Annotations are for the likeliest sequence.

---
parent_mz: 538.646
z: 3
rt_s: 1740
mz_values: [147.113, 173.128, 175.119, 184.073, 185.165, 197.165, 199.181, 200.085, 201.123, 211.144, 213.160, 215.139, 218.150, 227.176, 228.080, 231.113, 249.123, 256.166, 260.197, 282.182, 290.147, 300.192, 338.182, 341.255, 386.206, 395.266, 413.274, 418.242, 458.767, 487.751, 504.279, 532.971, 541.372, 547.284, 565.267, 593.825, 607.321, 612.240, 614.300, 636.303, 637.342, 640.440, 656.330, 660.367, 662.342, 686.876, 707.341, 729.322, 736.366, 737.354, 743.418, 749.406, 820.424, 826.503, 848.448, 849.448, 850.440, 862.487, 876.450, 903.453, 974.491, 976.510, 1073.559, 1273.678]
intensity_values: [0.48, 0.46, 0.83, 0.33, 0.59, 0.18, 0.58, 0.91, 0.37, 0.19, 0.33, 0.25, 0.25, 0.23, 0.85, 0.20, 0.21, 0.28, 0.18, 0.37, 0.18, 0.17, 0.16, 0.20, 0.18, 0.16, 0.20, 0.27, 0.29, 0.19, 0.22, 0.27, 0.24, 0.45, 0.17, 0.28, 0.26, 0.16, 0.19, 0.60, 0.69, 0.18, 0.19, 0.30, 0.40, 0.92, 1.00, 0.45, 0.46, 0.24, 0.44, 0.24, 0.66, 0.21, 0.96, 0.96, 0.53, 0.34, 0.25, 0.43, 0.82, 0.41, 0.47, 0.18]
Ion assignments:
175.12: y1
290.15: y2
418.24: y3
547.28: y4
660.37: y5
903.45: y7
974.49: y8
487.75: y8^2
1073.56: y9
593.83: y10^2
1273.68: y11
637.34: y11^2
686.88: y12^2
743.42: y13^2
341.26: b3
541.37: b5
640.44: b6
826.50: b8
386.21: y6-NH3^2
532.97: prec-NH3^3
282.18: internal LVS-H2O
300.19: internal LVS
413.27: internal LVSI
Assignment: KLVSIVADQLEKN[+0.9840]R
Estimated probability: 0.99
Elemental formula: C70H124N20O23
Backbone bonds with an ion: 13 of 13
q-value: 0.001
Observed mass: 1612.916 Da

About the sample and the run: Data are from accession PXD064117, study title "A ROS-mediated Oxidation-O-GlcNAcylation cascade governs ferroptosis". Sample from Homo sapiens. Sample details: material: gel band of OGT protein; extract: SDS-PAGE in-gel trypsin digest. Digestion protease: trypsin. Recorded with HCD fragmentation (instrument: Orbitrap Fusion Lumos).